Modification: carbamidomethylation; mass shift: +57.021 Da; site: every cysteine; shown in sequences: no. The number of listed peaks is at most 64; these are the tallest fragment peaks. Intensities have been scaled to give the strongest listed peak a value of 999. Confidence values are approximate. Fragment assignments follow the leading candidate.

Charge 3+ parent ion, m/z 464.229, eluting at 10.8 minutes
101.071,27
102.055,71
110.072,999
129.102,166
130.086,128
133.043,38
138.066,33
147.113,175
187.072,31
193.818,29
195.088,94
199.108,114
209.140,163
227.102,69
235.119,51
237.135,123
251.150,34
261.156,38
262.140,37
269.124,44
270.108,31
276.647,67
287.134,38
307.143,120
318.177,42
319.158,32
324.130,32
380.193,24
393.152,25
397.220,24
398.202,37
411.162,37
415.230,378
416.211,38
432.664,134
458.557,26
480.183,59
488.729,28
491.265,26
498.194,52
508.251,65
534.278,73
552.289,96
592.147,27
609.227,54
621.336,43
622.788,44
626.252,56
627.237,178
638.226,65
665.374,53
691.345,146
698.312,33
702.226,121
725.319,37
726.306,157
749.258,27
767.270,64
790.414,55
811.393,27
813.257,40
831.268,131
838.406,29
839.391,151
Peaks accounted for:
y1 +K: 147.113
y2 +N: 261.156
y3 +G: 318.177
y4 +P: 415.230
y5 +H: 552.289
y5 2+: 276.647
y6 +L: 665.374
y10 2+: 534.278
b2 +HG: 195.088
b3 +E: 324.130
b4 +S: 411.162
b5 +S: 498.194
b6 +Q[+0.9840]: 627.237
b7 +V: 726.306
b8 +L: 839.391
b9 2+ +H: 488.729
b12 2+ +PGN: 622.788
y1-H2O: 129.102
y1-NH3: 130.086
y4-H2O: 397.220
y4-NH3: 398.202
b4-H2O: 393.152
b5-H2O: 480.183
b6-H2O: 609.227
a7: 698.312
a8: 811.393
prec-NH3 3+: 458.557
int(GE): 187.072
int(HP): 235.119
int(LH): 251.150
int(PGN): 269.124
imm. E: 102.055
imm. H: 110.072
Call: HGESSQ[+0.9840]VLHPGNK - firm
Mods: deamidation on Q6 | Formula: C58H91N19O21 | Calculated mass: 1389.6637 Da | Intensity explained: 64% | Bond coverage: 11 of 12 | Protein: Alpha-1B-glycoprotein (A1BG, P04217) | Residues: 215-227 | Residues the ladder does not order: H1-G2

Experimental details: The sample was prepared from Homo sapiens. Experimental condition: material: blood plasma. Precursor fragmentation: HCD.